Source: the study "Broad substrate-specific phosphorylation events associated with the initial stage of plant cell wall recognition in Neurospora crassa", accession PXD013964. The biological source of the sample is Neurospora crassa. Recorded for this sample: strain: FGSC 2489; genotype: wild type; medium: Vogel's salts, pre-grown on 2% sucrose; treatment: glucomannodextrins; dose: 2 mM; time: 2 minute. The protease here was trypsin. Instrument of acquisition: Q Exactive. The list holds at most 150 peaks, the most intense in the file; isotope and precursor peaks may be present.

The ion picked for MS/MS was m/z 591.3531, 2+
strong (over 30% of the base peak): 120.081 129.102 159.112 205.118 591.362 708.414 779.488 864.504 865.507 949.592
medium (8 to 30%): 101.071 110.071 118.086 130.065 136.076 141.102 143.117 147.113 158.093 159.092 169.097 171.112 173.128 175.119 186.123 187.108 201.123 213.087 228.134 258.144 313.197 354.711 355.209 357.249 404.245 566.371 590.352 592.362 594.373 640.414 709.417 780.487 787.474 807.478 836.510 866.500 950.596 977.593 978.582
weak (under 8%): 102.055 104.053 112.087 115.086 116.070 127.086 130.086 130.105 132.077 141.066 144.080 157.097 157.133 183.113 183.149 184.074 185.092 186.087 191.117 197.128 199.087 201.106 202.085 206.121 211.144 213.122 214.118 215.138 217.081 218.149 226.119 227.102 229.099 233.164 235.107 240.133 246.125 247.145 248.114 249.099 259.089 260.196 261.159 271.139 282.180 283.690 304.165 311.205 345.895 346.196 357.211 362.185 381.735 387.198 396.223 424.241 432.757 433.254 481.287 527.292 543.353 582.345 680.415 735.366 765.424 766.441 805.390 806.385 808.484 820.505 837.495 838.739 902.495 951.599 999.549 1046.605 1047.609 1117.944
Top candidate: GVRPAINVGLSV
Est. probability: 99%
PTMs: none
Formula: C52H92N16O15
Calculated monoisotopic mass: 1180.6928 Da
Error: -1.0 ppm
Matched intensity: 62%
Bonds covered: 9 of 11
Neutral mass: 1180.692 Da
Peptide ends: one end was not made by the enzyme
Peak labels:
864.504 b9
205.118 y2
949.592 a10
708.414 b7
865.507 b9 isotope
129.102 a2
779.488 a8
950.596 a10 isotope
709.417 b7 isotope
313.197 b3
118.086 y1
977.593 b10
201.123 LS internal
187.108 y2-H2O
836.510 a9
594.373 b6
354.711 b7²⁺
404.245 b8²⁺
780.487 a8 isotope
143.117 GL-CO internal
228.134 IN internal
169.097 PA internal
171.112 GL internal
258.144 GLS internal
355.209 b7²⁺ isotope
186.123 NV-CO internal
807.478 b8
141.102 PA-CO internal
173.128 LS-CO internal
1046.605 b11-H2O
432.757 b9²⁺
951.599 a10 2nd isotope
183.113 LS-H2O internal
214.118 NV internal
424.241 b9-NH3²⁺
396.223 PAIN internal
240.133 GLS-H2O internal
481.287 b5
808.484 b8 isotope
271.139 NVG internal
1047.609 b11-H2O isotope
582.345 parent-H2O²⁺
112.087 immonium R-NH3
157.097 b2
282.180 PAI internal
680.415 a7
346.196 b7-NH3²⁺
130.105 a2 isotope
357.211 y4-H2O
206.121 y2 isotope